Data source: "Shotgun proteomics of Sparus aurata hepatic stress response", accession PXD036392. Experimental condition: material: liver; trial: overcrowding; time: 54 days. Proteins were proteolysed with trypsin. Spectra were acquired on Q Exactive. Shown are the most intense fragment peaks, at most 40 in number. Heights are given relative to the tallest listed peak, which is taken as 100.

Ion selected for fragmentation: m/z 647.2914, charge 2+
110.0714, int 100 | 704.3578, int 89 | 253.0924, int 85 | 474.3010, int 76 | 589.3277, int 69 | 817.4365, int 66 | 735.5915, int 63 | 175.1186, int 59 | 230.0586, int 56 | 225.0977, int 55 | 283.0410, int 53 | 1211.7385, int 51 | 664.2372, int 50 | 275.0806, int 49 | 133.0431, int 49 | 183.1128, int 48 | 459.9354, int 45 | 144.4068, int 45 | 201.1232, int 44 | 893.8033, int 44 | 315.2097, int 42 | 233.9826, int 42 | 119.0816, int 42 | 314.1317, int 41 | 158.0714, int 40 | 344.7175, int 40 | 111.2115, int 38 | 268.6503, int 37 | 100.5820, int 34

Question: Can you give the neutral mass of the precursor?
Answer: Taking the proton mass 1.00728 off the m/z and then multiplying by 2 gives 1292.568 Da.

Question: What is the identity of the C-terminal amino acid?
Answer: That is arginine (R).

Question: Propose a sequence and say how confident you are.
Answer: C[Carbamidomethyl]NDSLDDTVVR
Confidence: 0.99
Other candidates: n/a

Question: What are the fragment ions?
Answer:
133.0431	a1
175.1186	y1
275.0806	b2
474.3010	y4
589.3277	y5
704.3578	y6
817.4365	y7

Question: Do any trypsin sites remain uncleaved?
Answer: None were missed.

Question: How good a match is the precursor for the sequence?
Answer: Theoretical m/z = 647.2906, thus error = +1.2 ppm.

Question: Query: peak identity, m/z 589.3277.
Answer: Identity of m/z 589.3277: y5 - the last 5 residues (DTVVR), charge 1+.